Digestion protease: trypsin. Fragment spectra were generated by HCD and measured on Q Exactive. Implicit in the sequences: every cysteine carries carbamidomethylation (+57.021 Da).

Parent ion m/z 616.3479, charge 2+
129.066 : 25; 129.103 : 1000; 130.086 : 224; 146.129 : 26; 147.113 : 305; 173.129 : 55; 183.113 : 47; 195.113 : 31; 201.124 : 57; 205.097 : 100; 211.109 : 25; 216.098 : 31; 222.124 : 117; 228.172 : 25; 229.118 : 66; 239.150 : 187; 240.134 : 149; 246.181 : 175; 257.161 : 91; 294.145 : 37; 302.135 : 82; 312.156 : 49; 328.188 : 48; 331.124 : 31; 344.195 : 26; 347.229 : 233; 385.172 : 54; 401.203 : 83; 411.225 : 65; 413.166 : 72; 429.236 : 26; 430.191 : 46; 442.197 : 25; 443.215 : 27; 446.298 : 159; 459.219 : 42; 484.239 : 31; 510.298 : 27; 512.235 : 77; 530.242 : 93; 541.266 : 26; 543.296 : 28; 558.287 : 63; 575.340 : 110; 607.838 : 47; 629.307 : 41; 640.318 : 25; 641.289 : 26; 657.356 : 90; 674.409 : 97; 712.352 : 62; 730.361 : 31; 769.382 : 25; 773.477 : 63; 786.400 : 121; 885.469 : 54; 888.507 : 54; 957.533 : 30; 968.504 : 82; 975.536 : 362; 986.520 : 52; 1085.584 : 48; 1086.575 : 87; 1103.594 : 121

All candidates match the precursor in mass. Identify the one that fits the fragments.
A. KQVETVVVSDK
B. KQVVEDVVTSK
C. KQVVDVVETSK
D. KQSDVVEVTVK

D: KQSDVVEVTVK. b and y ions matched: 6 for A, 6 for B, 6 for C and 20 for D.

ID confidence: near certain, 99%
Annotation:
129.10,y1-H2O
130.09,y1-NH3
147.11,y1
173.13,internal-VT-CO
183.11,internal-VT-H2O
201.12,internal-VT
211.11,internal-VE-H2O
216.10,internal-QS
228.17,y2-H2O
229.12,internal-VE
239.15,b2-H2O
240.13,b2-NH3
246.18,y2
257.16,b2
302.14,internal-SDV
328.19,internal-VVE
331.12,internal-QSD
344.20,b3
347.23,y3
401.20,internal-SDVV
429.24,internal-VEVT
430.19,internal-QSDV
442.20,b4-NH3
443.22,internal-DVVE
446.30,y4
459.22,b4
541.27,b5-NH3
543.30,b10++
558.29,b5
575.34,y5
607.84,prec-NH3++
657.36,b6
674.41,y6
773.48,y7
786.40,b7
885.47,b8
888.51,y8
957.53,y9-H2O
968.50,b9-H2O
975.54,y9
986.52,b9
1085.58,b10
1086.58,y10-NH3
1103.59,y10